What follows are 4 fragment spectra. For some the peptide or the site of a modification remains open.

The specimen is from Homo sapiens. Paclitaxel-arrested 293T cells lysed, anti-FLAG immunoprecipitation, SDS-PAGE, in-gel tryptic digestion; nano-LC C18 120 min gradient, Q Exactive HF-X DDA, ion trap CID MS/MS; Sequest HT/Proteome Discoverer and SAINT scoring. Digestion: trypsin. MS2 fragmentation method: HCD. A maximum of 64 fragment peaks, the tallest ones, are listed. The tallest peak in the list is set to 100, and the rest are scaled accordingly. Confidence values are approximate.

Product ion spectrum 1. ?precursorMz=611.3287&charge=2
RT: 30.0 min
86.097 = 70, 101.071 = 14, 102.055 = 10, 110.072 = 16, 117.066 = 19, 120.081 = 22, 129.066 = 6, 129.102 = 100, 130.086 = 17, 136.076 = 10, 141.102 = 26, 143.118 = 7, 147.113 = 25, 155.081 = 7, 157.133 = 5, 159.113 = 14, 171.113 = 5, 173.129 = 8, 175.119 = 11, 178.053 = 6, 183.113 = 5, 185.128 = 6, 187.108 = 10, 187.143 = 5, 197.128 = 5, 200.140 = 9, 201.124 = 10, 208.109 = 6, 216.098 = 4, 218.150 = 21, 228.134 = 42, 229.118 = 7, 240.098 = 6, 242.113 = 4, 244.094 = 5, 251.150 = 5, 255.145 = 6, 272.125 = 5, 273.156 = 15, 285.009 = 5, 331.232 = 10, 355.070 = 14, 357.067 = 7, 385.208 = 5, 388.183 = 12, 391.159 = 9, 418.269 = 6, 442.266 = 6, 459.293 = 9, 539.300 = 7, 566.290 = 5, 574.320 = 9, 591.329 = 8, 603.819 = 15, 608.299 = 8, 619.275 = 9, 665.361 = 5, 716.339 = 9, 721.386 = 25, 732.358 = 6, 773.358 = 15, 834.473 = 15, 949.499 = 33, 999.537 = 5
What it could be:
1. [Carbamidomethyl]-SKDIFDQLAK, probability 90%
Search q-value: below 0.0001; Observed mass: 1220.643 Da; Residues whose order the peaks leave open: none
Peaks accounted for: 147.113 = y1, 218.150 = y2, 331.232 = y3, 459.293 = y4, 574.320 = y5, 721.386 = y6, 834.473 = y7, 949.499 = y8, 539.300 = y9(2+), 273.156 = b2, 388.183 = b3, 129.102 = y1-H2O, 130.086 = y1-NH3, 200.140 = y2-H2O, 201.124 = y2-NH3, 442.266 = y4-NH3, 255.145 = b2-H2O, 117.066 = a1, 391.159 = internal FDQ, 86.097 = imm(L/I), 101.071 = imm(Q), 120.081 = imm(F)

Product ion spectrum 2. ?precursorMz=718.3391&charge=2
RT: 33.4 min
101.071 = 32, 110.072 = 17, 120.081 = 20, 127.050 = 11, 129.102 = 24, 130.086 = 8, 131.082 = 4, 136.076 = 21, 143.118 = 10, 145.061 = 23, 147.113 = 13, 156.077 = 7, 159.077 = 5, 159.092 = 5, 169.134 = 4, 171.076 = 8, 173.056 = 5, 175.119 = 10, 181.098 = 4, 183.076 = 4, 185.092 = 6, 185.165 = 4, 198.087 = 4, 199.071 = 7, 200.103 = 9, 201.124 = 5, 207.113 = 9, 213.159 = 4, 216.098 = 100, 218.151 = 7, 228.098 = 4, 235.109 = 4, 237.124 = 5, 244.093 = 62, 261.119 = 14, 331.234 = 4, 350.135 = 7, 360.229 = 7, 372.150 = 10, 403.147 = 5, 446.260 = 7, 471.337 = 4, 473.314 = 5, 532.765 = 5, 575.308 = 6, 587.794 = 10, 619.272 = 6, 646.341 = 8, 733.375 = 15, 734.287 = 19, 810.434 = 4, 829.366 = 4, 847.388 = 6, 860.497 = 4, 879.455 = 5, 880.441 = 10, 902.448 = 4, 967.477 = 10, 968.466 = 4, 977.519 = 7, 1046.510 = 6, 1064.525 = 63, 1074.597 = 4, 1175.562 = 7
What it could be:
1. [Carbamidomethyl]-DAQPSFSAEDIAK, probability 75%
2. D[Carbamidomethyl]AQPSFSAEDIAK, probability 10%
Observed mass: 1434.664 Da
Peaks accounted for, assuming the first: 147.113 = y1, 218.151 = y2, 331.234 = y3, 446.260 = y4, 575.308 = y5, 646.341 = y6, 733.375 = y7, 880.441 = y8, 967.477 = y9, 1064.525 = y10, 532.765 = y10(2+), 173.056 = b1, 244.093 = b2, 372.150 = b3, 129.102 = y1-H2O, 130.086 = y1-NH3, 201.124 = y2-NH3, 1046.510 = y10-H2O, 1175.562 = y11-NH3, 587.794 = y11-H2O(2+), 145.061 = a1, 216.098 = a2, 131.082 = internal SA-CO, 159.077 = internal SA, 185.092 = internal PS, 200.103 = internal AQ, 207.113 = internal SF-CO, 235.109 = internal SF, 403.147 = internal SAED, 619.272 = internal PSFSAE, 101.071 = imm(Q), 120.081 = imm(F)

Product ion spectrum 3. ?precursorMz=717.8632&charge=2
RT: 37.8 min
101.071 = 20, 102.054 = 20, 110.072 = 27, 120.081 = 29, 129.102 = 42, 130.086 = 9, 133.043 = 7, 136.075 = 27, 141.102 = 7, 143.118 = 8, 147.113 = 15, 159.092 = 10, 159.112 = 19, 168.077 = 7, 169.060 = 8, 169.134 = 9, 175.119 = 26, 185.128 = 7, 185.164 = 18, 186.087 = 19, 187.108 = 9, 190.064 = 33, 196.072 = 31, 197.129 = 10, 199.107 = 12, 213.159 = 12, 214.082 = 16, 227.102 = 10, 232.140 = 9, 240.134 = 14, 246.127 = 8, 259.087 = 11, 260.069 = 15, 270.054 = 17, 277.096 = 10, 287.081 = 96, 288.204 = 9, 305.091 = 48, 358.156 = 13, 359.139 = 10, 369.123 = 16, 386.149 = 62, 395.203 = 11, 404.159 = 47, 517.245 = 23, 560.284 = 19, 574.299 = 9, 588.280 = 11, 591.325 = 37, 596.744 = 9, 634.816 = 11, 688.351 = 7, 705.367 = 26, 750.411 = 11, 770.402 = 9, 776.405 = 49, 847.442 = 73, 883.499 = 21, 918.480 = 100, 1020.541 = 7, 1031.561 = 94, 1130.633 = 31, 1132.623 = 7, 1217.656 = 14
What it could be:
1. [Carbamidomethyl]-C[Carbamidomethyl]SVLAAANPVYGR, probability 90%
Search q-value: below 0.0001; Observed mass: 1433.712 Da; Residues whose order the peaks leave open: P9-V10
Peaks accounted for: 175.119 = y1, 232.140 = y2, 395.203 = y3, 591.325 = y5, 705.367 = y6, 776.405 = y7, 847.442 = y8, 918.480 = y9, 1031.561 = y10, 1130.633 = y11, 1217.656 = y12, 305.091 = b2, 404.159 = b3, 517.245 = b4, 588.280 = b5, 574.299 = y5-NH3, 287.081 = b2-H2O, 386.149 = b3-H2O, 190.064 = a1, 277.096 = a2, 560.284 = a5, 159.112 = internal SV-CO, 169.134 = internal PV-CO, 185.128 = internal LA, 185.164 = internal VL-CO, 186.087 = internal AN, 187.108 = internal SV, 197.129 = internal PV, 213.159 = internal VL, 133.043 = imm(C(cam)), 136.075 = imm(Y)

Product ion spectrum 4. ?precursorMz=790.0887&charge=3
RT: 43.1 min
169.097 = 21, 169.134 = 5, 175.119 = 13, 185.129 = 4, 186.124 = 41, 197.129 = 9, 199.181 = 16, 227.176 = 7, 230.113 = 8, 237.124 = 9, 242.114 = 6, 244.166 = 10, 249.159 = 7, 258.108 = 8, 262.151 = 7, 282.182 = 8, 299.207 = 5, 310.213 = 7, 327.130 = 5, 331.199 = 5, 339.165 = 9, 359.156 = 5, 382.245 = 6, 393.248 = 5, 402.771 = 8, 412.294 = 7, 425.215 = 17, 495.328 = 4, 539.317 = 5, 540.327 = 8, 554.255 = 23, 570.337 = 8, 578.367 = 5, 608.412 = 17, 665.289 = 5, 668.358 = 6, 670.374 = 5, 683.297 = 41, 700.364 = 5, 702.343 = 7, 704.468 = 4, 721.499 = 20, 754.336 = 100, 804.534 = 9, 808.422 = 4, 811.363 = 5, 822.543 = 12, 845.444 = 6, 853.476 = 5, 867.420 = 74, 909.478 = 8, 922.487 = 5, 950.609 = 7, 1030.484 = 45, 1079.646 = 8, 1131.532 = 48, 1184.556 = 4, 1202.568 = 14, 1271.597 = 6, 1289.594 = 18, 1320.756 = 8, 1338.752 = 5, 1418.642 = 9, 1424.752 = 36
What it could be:
1. IIK[Carbamidomethyl]PVLTQESATYIAEEYSR, probability 80%
2. [Carbamidomethyl]-IIKPVLTQESATYIAEEYSR, probability 10%
Observed mass: 2367.244 Da
Peaks accounted for, assuming the first: 175.119 = y1, 262.151 = y2, 425.215 = y3, 554.255 = y4, 683.297 = y5, 754.336 = y6, 867.420 = y7, 1030.484 = y8, 1131.532 = y9, 1202.568 = y10, 1289.594 = y11, 1418.642 = y12, 227.176 = b2, 412.294 = b3, 608.412 = b5, 721.499 = b6, 822.543 = b7, 950.609 = b8, 1079.646 = b9, 540.327 = b9(2+), 1338.752 = b12, 665.289 = y5-H2O, 1184.556 = y10-H2O, 1271.597 = y11-H2O, 704.468 = b6-NH3, 804.534 = b7-H2O, 402.771 = b7-H2O(2+), 1320.756 = b12-H2O, 199.181 = a2, 169.134 = internal PV-CO, 185.129 = internal IA, 197.129 = internal PV, 230.113 = internal TQ, 258.108 = internal QE, 299.207 = internal IK[Carbamidomethyl], 310.213 = internal PVL, 359.156 = internal TQE, 382.245 = internal K[Carbamidomethyl]PV, 495.328 = internal IK[Carbamidomethyl]PV, 539.317 = internal PVLTQ, 668.358 = internal PVLTQE